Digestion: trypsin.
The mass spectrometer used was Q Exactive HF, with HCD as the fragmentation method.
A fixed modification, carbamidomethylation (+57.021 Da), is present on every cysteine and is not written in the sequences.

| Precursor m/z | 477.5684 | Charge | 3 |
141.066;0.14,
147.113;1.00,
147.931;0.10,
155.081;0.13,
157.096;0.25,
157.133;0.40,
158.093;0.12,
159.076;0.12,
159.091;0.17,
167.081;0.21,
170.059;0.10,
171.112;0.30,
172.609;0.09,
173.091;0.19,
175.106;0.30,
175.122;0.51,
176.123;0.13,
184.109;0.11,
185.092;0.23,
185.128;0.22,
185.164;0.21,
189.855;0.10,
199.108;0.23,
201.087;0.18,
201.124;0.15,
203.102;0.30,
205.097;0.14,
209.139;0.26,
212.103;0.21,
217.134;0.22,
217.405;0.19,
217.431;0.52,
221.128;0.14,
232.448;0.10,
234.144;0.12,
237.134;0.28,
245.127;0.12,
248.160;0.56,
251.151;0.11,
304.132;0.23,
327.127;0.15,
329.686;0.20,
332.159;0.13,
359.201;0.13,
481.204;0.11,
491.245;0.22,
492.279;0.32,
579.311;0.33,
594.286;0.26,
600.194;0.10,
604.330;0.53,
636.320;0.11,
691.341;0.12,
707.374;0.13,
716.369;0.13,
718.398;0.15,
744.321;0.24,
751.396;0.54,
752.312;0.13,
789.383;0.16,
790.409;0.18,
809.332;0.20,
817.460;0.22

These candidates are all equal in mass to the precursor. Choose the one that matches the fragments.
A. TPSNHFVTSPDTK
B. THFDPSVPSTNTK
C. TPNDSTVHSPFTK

Candidate C. The matched b and y ions number 3 for A, 2 for B and 6 for C.

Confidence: secure
Explained peaks:
  147.113 y1
  171.112 a2
  199.108 b2
  248.160 y2
  327.127 int. PND
  332.159 int. SPF
  492.279 y4
  579.311 y5
  716.369 y6
Probable second peptide in the scan: HVEDLLTK, charge 2, m/z 477.77; its peaks: b2 237.134, b4 481.204, b5 594.286, b6 707.374, y6 718.398, y7 817.460